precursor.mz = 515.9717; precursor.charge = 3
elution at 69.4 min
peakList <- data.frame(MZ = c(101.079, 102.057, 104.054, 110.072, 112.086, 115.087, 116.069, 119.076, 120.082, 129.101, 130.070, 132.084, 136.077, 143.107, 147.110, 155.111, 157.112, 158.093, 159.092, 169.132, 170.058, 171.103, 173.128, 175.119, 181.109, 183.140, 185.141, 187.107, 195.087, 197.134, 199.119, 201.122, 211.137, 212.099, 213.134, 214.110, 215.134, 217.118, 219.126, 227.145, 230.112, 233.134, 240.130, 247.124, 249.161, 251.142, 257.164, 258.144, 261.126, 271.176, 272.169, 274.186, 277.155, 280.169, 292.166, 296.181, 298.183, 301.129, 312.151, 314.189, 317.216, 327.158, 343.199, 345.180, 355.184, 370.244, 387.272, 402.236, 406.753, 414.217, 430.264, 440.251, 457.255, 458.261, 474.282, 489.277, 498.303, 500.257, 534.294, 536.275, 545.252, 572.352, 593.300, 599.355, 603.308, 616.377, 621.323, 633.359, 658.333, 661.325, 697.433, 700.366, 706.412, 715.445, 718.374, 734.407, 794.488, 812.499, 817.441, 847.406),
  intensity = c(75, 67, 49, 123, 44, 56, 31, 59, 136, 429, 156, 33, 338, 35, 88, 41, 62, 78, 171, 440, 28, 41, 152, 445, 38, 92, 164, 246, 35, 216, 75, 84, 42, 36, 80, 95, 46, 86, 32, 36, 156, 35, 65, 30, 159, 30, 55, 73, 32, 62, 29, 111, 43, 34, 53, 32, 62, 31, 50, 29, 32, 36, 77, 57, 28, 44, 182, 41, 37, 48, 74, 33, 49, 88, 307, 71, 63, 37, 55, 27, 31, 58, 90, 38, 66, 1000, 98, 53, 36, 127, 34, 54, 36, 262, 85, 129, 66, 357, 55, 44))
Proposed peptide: LYKESIPVTQLVR
Estimated confidence: 0.99
Close rivals: n/a
Mods: none | Matched intensity: 41% | Precursor neutral mass: 1544.893 Da
Fragment assignments: 175.119 [y1] | 274.186 [y2] | 387.272 [y3] | 616.377 [y5] | 715.445 [y6] | 812.499 [y7] | 406.753 [y7^2] | 277.155 [b2] | 534.294 [b4] | 621.323 [b5] | 734.407 [b6] | 158.093 [y1-NH3] | 257.164 [y2-NH3] | 370.244 [y3-NH3] | 498.303 [y4-NH3] | 599.355 [y5-NH3] | 697.433 [y6-H2O] | 794.488 [y7-H2O] | 603.308 [b5-H2O] | 457.255 [b8-NH3^2] | 249.161 [a2] | 706.412 [a6] | 343.199 [internal-TQL] | 345.180 [internal-KES] | 458.261 [internal-KESI] | 102.057 [E immonium] | 112.086 [R-NH3 immonium] | 136.077 [Y immonium]

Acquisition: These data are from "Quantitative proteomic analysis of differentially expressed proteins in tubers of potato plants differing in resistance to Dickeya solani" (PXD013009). The sample under study is from Solanum tuberosum. The sample: material: tuber tissue. The proteins underwent trypsin digestion. The experiment used Q Exactive as its mass spectrometer.